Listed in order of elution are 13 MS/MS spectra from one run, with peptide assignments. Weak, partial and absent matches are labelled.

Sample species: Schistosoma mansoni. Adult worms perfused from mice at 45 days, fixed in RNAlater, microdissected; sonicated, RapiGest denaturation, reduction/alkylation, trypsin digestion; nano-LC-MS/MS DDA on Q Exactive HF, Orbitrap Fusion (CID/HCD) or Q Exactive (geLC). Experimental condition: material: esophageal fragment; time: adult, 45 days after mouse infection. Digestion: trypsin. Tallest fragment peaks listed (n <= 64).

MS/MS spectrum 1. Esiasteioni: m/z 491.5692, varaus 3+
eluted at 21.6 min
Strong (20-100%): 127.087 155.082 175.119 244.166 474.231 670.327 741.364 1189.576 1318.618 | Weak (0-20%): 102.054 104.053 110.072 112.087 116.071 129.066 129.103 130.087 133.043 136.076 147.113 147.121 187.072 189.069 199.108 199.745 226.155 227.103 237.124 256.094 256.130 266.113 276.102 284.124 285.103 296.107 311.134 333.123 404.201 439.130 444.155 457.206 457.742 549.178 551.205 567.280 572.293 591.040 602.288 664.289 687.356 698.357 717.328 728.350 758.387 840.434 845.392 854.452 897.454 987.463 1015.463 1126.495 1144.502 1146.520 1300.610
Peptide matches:
1. GPEGSMGVAGRP[Oxidation]GER: 70%
Identified fragments:
175.119	y1
474.231	y4
687.356	y6
758.387	y7
457.742	y9++
1189.576	y12
1318.618	y13
155.082	b2
284.124	b3
457.206	y4-NH3
670.327	y6-NH3
741.364	y7-NH3
840.434	y8-NH3
897.454	y9-NH3
1300.610	y13-H2O
266.113	b3-H2O
127.087	a2
256.130	a3
129.066	internal AG
187.072	internal EG
189.069	internal MG
199.108	internal PE-CO
227.103	internal PE
276.102	internal GSM
333.123	internal GSMG
102.054	E immonium
104.053	M immonium
112.087	R-NH3 immonium

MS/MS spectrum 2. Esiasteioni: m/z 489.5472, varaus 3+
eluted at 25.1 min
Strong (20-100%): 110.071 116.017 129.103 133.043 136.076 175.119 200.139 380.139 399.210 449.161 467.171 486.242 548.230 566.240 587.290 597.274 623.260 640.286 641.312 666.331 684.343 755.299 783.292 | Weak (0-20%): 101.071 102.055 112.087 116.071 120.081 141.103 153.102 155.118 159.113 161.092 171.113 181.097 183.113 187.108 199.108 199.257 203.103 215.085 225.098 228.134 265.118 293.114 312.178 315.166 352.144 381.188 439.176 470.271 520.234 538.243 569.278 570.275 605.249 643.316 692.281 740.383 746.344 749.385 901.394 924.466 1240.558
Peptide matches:
1. C[Pyro-carbamidomethyl]VHSVGC[Carbamidomethyl]PTSSHR: 70%
Identified fragments:
175.119	y1
312.178	y2
399.210	y3
486.242	y4
587.290	y5
684.343	y6
901.394	y8
380.139	b3
467.171	b4
566.240	b5
623.260	b6
783.292	b7
569.278	y5-H2O
666.331	y6-H2O
449.161	b4-H2O
548.230	b5-H2O
605.249	b6-H2O
116.017	a1
215.085	a2
352.144	a3
439.176	a4
538.243	a5
755.299	a7
159.113	internal SV-CO
171.113	internal PT-CO
181.097	internal PT-H2O
187.108	internal SV
199.108	internal PT
225.098	internal HS
381.188	internal HSVG
110.071	H immonium
112.087	R-NH3 immonium
133.043	C(cam) immonium

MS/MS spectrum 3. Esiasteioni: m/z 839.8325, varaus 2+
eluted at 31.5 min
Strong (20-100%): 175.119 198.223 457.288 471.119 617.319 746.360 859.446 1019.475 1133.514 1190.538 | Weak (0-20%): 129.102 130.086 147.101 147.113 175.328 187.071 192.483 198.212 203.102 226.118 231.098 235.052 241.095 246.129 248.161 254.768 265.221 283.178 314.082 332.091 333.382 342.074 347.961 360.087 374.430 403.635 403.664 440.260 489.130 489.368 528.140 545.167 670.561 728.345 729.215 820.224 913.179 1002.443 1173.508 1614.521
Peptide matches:
1. C[Pyro-carbamidomethyl]DTEGNC[Carbamidomethyl]IEC[Carbamidomethyl]PGKR: 70%
Identified fragments:
175.119	y1
457.288	y4
617.319	y5
746.360	y6
859.446	y7
1019.475	y8
1133.514	y9
1190.538	y10
360.087	b3
489.130	b4
820.224	b7
440.260	y4-NH3
728.345	y6-H2O
1002.443	y8-NH3
1173.508	y10-NH3
342.074	b3-H2O
471.119	b4-H2O
528.140	b5-H2O
332.091	a3
187.071	internal EG
203.102	internal TE-CO
231.098	internal TE
283.178	internal PGK

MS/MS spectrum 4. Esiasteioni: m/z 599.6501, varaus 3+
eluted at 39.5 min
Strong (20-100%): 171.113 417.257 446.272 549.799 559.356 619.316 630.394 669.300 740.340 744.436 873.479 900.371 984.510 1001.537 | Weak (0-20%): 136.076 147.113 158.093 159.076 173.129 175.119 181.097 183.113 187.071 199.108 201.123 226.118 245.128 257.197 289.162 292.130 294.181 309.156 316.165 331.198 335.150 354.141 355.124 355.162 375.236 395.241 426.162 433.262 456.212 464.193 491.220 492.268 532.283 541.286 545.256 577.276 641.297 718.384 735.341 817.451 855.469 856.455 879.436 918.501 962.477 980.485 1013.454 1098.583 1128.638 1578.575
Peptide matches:
1. TDHPFAPITVVSN[Deamidated]NRK: 98%
Explained intensity: 23% | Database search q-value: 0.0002 | Species: Schistosoma mansoni
Identified fragments:
147.113	y1
417.257	y3
532.283	y4
619.316	y5
718.384	y6
817.451	y7
918.501	y8
1128.638	y10
354.141	b3
669.300	b6
335.150	b6++
879.436	b8
980.485	b9
962.477	b9-H2O
316.165	internal PFA

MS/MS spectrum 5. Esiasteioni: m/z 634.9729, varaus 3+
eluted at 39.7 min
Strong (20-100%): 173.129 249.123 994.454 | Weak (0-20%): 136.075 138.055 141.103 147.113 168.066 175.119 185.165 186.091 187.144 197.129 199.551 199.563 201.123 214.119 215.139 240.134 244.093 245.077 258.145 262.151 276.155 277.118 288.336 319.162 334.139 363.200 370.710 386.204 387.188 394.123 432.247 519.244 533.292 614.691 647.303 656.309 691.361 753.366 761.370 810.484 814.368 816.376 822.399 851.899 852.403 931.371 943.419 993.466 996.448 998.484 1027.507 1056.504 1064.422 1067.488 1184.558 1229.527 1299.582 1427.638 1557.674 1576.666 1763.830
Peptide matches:
1. SIADDERLNQLEDQQ[Deamidated]K: 85%
Explained intensity: 40% | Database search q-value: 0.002
Identified fragments:
147.113	y1
276.155	y2
519.244	y4
761.370	y6
816.376	y13++
851.899	y14++
201.123	b2
387.188	b4
814.368	b14++
258.145	y2-H2O
386.204	y3-H2O
173.129	a2

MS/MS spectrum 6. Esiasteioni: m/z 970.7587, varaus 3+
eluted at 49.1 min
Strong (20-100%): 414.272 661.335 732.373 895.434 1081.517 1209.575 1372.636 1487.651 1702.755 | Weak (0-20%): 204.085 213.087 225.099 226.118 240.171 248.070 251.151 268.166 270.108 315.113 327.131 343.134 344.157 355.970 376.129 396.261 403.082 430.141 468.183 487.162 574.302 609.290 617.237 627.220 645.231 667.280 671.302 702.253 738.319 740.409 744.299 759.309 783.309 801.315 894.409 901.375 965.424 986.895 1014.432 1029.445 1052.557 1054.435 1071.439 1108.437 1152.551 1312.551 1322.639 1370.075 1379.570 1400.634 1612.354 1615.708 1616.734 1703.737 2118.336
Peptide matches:
1. GPN[Deamidated]GC[Carbamidomethyl]SAGVAAQHSQDYGAWYASC[Carbamidomethyl]PGLK: 95%
Explained intensity: 78% | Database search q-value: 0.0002 | Species: Schistosoma mansoni
Identified fragments:
414.272	y4
574.302	y5
661.335	y6
732.373	y7
895.434	y8
1081.517	y9
1152.551	y10
1209.575	y11
1372.636	y12
1487.651	y13
1702.755	y15
270.108	b3
327.131	b4
487.162	b5
645.231	b7
702.253	b8
801.315	b9
396.261	y4-H2O
1370.075	y26-NH3++
627.220	b7-H2O
783.309	b9-H2O
1054.435	b12-NH3
617.237	a7
213.087	internal PN[Deamidated]
225.099	internal HS
248.070	internal C[Carbamidomethyl]S
268.166	internal PGL
315.113	internal C[Carbamidomethyl]PG
376.129	internal GC[Carbamidomethyl]SA
430.141	internal PN[Deamidated]GC[Carbamidomethyl]
468.183	internal HSQD

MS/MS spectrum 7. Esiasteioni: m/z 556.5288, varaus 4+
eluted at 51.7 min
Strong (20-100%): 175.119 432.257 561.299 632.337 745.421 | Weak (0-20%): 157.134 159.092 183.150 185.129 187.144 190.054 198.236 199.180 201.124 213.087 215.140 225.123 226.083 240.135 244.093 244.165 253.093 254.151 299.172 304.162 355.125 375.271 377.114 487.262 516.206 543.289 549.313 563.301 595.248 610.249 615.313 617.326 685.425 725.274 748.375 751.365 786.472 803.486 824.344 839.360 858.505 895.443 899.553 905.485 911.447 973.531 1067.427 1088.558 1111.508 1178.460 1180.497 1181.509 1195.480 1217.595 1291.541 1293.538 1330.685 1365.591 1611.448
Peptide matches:
1. [Carbamidomethyl]-LQNEVDHLEDDLLAEKER: 70%
Identified fragments:
175.119	y1
304.162	y2
432.257	y3
561.299	y4
632.337	y5
745.421	y6
858.505	y7
973.531	y8
1088.558	y9
1217.595	y10
1330.685	y11
299.172	b2
1365.591	b11
543.289	y4-H2O
615.313	y5-NH3
157.134	internal LA-CO
185.129	internal LA
226.083	internal NE-H2O
244.093	internal NE
253.093	internal DH

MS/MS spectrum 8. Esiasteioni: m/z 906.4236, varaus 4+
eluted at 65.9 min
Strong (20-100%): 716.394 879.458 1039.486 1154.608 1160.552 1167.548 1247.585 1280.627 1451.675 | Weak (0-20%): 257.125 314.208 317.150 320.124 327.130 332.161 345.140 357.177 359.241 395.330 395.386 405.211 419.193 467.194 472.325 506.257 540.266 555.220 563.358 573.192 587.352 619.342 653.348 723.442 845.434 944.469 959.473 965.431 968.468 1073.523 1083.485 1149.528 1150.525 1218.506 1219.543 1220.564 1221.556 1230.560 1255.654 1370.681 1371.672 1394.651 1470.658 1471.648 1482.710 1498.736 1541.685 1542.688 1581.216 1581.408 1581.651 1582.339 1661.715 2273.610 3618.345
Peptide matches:
1. QQSFESYLHDVDLDHTGAN[Deamidated]AIIQC[Carbamidomethyl]YPLTTER: 60%
2. Q[Deamidated]QSFESYLHDVDLDHTGANAIIQC[Carbamidomethyl]YPLTTER: 10%
3. QQSFESYLHDVDLDHTGANAIIQC[Carbamidomethyl]YPLTTER picked at isotope +1: 10%
4. QQ[Deamidated]SFESYLHDVDLDHTGANAIIQC[Carbamidomethyl]YPLTTER: 10%
Either deamidation, or the instrument picked a heavier isotope.
Species: Schistosoma mansoni
Identified fragments for the leading candidate:
405.211	y3
506.257	y4
619.342	y5
716.394	y6
879.458	y7
1039.486	y8
1167.548	y9
1280.627	y10
257.125	b2
1149.528	y9-H2O
1150.525	y9-NH3
327.130	b3-NH3
965.431	b8-H2O
1218.506	b10-NH3
345.140	internal TGAN[Deamidated]

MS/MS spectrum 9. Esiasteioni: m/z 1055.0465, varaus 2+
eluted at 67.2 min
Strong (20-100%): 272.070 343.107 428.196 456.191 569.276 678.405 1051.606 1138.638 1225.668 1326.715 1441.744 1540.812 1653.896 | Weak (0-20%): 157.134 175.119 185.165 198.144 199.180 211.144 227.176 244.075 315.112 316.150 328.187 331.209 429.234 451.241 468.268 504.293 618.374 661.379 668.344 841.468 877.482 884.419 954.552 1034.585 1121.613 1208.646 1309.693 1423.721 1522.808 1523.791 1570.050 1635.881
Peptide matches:
1. C[Carbamidomethyl]Q[Ammonia-loss]AIIVDTSSPLYPIHGVR: 75%
Identified fragments:
175.119	y1
331.209	y3
468.268	y4
678.405	y6
841.468	y7
954.552	y8
1051.606	y9
1138.638	y10
1225.668	y11
1326.715	y12
1441.744	y13
1540.812	y14
1653.896	y15
272.070	b2
343.107	b3
456.191	b4
569.276	b5
668.344	b6
884.419	b8
451.241	y4-NH3
661.379	y6-NH3
1034.585	y9-NH3
1121.613	y10-NH3
1208.646	y11-NH3
1309.693	y12-NH3
1423.721	y13-H2O
1522.808	y14-H2O
1523.791	y14-NH3
1635.881	y15-H2O
244.075	a2
315.112	a3
428.196	a4
199.180	internal II-CO
211.144	internal PL
227.176	internal II
316.150	internal VDT
328.187	internal IVD
429.234	internal IVDT
504.293	internal PIHGV

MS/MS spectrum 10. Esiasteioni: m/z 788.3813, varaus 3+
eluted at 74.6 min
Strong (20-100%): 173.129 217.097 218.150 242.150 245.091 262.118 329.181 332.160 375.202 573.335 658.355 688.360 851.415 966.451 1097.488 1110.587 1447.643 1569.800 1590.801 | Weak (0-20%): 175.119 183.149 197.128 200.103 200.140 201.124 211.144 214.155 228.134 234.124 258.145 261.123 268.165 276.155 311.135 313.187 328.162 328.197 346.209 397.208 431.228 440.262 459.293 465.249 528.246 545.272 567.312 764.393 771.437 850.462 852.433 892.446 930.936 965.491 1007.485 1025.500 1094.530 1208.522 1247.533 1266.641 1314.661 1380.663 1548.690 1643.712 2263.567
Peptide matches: unassigned

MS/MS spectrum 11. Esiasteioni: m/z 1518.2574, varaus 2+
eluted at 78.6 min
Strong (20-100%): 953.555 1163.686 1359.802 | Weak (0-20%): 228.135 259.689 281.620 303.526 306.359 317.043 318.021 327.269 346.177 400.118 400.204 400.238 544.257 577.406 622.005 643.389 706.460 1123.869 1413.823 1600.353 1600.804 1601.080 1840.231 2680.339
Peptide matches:
1. TMLDDLGLEEQGDEEPVPLPNVNAGILR picked at isotope +1: 60%
Identified fragments:
643.389	y6
953.555	y9
1163.686	y11
1359.802	y13
346.177	b3

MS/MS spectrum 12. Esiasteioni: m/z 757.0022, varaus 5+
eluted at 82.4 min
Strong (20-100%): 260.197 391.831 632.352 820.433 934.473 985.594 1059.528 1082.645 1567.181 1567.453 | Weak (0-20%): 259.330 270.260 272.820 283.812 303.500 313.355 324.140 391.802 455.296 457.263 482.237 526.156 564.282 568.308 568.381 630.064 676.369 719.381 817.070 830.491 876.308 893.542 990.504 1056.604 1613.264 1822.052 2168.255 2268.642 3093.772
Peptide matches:
1. NKLVIPDLYLN[Deamidated]AGGVTVSYFEWLKNLNHVSYGR: 45%
2. NKLVIPDLYLNAGGVTVSYFEWLKNLNHVSYGR picked at isotope +1: 15%
Either deamidation, or the instrument picked a heavier isotope.
Identified fragments for the leading candidate:
482.237	y4
1059.528	y9
455.296	b4
568.381	b5
893.542	b8
1056.604	b9

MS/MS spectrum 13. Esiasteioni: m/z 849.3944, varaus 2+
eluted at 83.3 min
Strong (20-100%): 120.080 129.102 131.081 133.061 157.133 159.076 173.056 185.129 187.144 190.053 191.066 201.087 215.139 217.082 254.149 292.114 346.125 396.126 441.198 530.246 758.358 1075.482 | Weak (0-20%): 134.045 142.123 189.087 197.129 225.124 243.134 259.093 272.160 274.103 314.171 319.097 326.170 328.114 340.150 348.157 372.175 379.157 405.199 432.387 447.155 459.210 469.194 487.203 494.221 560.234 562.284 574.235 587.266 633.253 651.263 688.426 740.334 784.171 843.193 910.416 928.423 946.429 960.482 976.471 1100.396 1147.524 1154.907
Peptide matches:
1. ALSEELDSTFAELTGN[Deamidated]: 98%
Explained intensity: 43% | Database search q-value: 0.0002
Identified fragments:
134.045	y1
191.066	y2
292.114	y3
405.199	y4
185.129	b2
272.160	b3
530.246	b5
758.358	b7
946.429	b9
173.056	y2-H2O
274.103	y3-H2O
587.266	y6-H2O
254.149	b3-H2O
928.423	b9-H2O
1075.482	b10-H2O
157.133	a2
314.171	internal AEL
328.114	internal SEE-H2O
346.125	internal SEE
348.157	internal FAE
372.175	internal EEL
459.210	internal LSEE
487.203	internal EELD
120.080	F immonium